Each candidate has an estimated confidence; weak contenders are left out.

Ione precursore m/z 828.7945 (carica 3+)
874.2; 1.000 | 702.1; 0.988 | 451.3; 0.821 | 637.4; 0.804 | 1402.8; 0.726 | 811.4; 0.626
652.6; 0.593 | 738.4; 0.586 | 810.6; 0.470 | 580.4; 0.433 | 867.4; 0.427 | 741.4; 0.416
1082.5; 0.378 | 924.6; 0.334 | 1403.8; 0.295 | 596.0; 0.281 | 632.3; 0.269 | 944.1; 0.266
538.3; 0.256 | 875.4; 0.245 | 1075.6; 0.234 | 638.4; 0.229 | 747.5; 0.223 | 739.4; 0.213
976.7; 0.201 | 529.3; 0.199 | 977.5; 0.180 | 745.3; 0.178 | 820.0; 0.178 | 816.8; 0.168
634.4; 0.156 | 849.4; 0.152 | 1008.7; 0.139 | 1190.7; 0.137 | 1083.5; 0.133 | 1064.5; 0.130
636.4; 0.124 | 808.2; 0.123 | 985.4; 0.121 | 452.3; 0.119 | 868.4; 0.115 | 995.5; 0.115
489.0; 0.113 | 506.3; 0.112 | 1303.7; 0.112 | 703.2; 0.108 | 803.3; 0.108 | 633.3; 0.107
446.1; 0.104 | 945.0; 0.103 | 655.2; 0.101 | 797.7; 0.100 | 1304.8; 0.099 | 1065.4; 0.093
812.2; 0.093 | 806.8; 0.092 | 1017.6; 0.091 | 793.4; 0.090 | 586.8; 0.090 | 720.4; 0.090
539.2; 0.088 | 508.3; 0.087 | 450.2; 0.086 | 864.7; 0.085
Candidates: {"(tmtpro)-DTILQTVDLVSQETGEK(tmtpro)": "99%"}
Monoisotopic mass: 2483.3616 Da; Bonds covered: 13 of 16; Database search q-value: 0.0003; Order not fixed by the main ion series: D1-I3, Q5-T6
Ion assignments:
451.3: y1 +K(tmtpro)
580.4: y2 +E
637.4: y3 +G
738.4: y4 +T
867.4: y5 +E
995.5: y6 +Q
1082.5: y7 +S
634.4: b3 +(tmtpro)-DTI
747.5: b4 +L
976.7: b6 +QT
1075.6: b7 +V
1190.7: b8 +D
596.0: b8²⁺
1303.7: b9 +L
652.6: b9²⁺
1402.8: b10 +V
702.1: b10²⁺
874.2: b13²⁺ +SQE
924.6: b14²⁺ +T
1017.6: b16²⁺ +GE
720.4: y4-H2O
849.4: y5-H2O
1064.5: y7-H2O
586.8: b8-H2O²⁺
944.1: b15-H2O²⁺
1008.7: b16-H2O²⁺
452.3: y1 13C
638.4: y3 13C
739.4: y4 13C
868.4: y5 13C
1065.4: y7-H2O 13C
1083.5: y7 13C
1304.8: b9 13C
1403.8: b10 13C

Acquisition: The specimen is from Homo sapiens. The peptides result from digestion with trypsin. Measured on Q Exactive HF (CID). The fragment scans are low resolution (about ±0.5 m/z).